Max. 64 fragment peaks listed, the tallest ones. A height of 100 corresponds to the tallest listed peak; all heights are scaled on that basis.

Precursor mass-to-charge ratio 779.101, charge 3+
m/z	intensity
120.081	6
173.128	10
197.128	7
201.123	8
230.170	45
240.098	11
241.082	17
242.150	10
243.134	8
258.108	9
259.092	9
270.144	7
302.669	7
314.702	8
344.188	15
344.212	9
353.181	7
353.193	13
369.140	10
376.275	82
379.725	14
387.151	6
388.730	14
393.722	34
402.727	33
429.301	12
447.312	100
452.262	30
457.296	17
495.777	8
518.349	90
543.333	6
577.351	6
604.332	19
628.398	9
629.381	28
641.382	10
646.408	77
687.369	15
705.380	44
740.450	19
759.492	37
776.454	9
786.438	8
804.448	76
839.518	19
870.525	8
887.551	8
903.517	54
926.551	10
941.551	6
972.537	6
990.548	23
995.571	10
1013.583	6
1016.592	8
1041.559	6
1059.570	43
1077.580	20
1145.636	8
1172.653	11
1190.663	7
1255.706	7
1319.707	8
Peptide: (+229.16)-NIM(+15.99)TVVSSIEEQLQAAK(+229.16)
Match confidence: 0.99
Modified residues: a TMT 6/10/11-plex tag on the N-terminus, oxidation on M3 and a TMT 6/10/11-plex tag on K17
Molecular formula: C95[13C]8H177N23[15N]2O33S
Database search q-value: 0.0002
Protein match: Apolipoprotein lipid transfer particle (Apoltp, Q7KTG2)
Position in protein: 4062-4078
Order taken from the database: none
Interpreted peaks: 173.13: internal-TV-CO, 201.12: internal-TV, 230.17: cleaved tag, 240.10: internal-EQ-H2O, 241.08: internal-EE-H2O, 242.15: internal-QL, 243.13: internal-IE, 258.11: internal-EQ, 259.09: internal-EE, 344.21: b(1), 369.14: internal-EEQ-H2O, 376.28: y(1), 387.15: internal-EEQ, 429.30: a(2), 447.31: y(2), 457.30: b(2), 518.35: y(3), 604.33: b(3), 628.40: y(4)-H2O, 629.38: y(4)-NH3, 641.38: b(4)-CH4SO, 646.41: y(4), 687.37: b(4)-H2O, 705.38: b(4), 740.45: b(5)-CH4SO, 759.49: y(5), 776.45: a(5), 786.44: b(5)-H2O, 804.45: b(5), 839.52: b(6)-CH4SO, 870.53: y(6)-NH3, 887.55: y(6), 903.52: b(6), 926.55: b(7)-CH4SO, 972.54: b(7)-H2O, 990.55: b(7), 1013.58: b(8)-CH4SO, 1016.59: y(7), 1059.57: b(8)-H2O, 1077.58: b(8), 1145.64: y(8), 1172.65: b(9)-H2O, 1190.66: b(9), 1255.71: b(10)-CH4SO, 1319.71: b(10)

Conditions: Organism(s): Drosophila melanogaster. Conditions of this sample: run type: fraction series; strain: w1118; material: thorax (skeletal muscle), male; mixed conditions: age 1 week and 8 weeks; fraction: 11. Digest: trypsin. Mass spectrometer Orbitrap Fusion, fragmentation HCD.